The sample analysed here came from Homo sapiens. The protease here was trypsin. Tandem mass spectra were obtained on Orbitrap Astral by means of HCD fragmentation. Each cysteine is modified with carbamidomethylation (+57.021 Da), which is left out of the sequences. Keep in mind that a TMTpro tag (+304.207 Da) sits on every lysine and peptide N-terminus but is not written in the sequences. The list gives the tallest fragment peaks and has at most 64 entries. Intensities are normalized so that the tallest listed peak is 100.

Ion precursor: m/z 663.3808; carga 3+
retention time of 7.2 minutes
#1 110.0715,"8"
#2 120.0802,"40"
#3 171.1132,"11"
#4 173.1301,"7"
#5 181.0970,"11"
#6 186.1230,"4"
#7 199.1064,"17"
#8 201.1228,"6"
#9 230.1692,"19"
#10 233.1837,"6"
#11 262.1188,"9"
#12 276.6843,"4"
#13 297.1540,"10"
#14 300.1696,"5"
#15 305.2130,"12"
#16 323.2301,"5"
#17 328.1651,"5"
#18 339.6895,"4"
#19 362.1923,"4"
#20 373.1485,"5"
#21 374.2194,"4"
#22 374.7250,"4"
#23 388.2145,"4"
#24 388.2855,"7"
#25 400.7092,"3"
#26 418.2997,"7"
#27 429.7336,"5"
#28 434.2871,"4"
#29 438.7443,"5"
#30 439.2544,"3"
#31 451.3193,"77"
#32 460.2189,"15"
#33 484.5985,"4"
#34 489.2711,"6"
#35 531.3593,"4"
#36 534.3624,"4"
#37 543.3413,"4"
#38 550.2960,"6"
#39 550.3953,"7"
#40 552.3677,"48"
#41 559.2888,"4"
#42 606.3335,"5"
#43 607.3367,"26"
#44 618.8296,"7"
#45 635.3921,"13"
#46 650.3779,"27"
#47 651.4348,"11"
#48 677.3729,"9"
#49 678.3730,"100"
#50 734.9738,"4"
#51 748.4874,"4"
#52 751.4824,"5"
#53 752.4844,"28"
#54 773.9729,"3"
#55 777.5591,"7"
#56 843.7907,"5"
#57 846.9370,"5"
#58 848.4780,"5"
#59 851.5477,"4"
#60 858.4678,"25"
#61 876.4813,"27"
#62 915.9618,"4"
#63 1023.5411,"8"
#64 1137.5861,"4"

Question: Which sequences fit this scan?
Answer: STGGAPTFNVTVTK
ID confidence: high, 99%

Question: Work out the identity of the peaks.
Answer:
678.3730	b5
451.3193	y1
552.3677	y2
120.0802	imm. F
752.4844	y4
650.3779	a5
876.4813	b7
607.3367	b4
858.4678	b7-H2O
199.1064	internal PT
460.2189	internal PTFN
305.2130	tag ion
171.1132	internal PT-CO
651.4348	y3
181.0970	internal PT-H2O
262.1188	internal FN
1023.5411	b8
173.1301	internal VT-CO
201.1228	internal VT
848.4780	a7
276.6843	y2^2
559.2888	internal PTFNV
1137.5861	b9
851.5477	y5
534.3624	y2-H2O

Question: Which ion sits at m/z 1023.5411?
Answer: m/z 1023.5411: b8, the first 8 residues (STGGAPTF), charge 1+.

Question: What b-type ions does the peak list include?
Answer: b4, b5, b7, b8 and b9.